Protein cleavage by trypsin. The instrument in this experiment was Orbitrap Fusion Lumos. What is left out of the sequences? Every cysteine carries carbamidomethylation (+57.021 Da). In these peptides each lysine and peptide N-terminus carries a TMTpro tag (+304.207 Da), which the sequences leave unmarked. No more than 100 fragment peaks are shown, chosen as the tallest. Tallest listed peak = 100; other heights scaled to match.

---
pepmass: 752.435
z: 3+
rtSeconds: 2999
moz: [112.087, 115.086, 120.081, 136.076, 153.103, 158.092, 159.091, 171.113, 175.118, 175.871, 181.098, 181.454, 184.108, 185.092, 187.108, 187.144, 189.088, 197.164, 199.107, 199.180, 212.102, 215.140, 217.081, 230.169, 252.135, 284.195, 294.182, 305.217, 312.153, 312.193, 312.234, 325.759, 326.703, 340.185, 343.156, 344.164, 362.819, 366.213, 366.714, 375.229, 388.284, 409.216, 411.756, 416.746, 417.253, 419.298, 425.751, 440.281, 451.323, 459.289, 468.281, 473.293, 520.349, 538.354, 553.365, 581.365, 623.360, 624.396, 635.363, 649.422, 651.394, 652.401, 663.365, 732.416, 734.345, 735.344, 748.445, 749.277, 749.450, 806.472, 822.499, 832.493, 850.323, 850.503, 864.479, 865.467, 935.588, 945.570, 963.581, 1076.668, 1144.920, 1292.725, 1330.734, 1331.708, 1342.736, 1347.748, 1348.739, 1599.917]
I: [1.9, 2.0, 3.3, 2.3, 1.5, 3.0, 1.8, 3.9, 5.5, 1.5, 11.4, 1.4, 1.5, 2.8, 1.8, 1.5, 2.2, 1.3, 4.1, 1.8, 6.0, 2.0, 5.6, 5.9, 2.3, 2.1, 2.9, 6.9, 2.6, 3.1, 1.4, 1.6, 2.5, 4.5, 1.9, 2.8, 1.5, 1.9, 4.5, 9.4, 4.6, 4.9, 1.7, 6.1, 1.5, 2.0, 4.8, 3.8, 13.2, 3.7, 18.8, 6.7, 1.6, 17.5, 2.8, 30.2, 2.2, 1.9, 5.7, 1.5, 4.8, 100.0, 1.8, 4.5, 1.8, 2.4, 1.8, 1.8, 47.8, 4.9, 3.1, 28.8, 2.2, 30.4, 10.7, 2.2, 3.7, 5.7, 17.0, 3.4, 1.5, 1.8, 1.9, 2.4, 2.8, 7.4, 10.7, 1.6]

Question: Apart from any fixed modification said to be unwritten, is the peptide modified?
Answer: None to report.

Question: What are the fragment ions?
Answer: 652.40 is b3; 749.45 is b4; 850.50 is b5; 581.37 is b2; 832.49 is b5-H2O; 468.28 is b1; 538.35 is y2; 963.58 is b6; 451.32 is y1; 181.10 is int(PT-H2O); 864.48 is y5; 375.23 is y4 2+; 305.22 is cleaved tag; 212.10 is int(PN); 945.57 is b6-H2O; 217.08 is int(TD); 366.71 is y4-NH3 2+; 732.42 is y4-NH3; 199.11 is int(PT); 171.11 is int(PT-CO); 440.28 is a1; 935.59 is a6; 1076.67 is b7; 312.19 is int(PTI); 294.18 is int(PTI-H2O); 553.37 is a2; 326.70 is y3 2+; 136.08 is Imm-Y; 189.09 is int(TD-CO); 215.14 is int(TI); 520.35 is y2-H2O; 184.11 is int(PN-CO); 187.14 is int(TI-CO)

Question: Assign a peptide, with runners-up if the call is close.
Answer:
1. YLAPTILTDVDPNSK 99%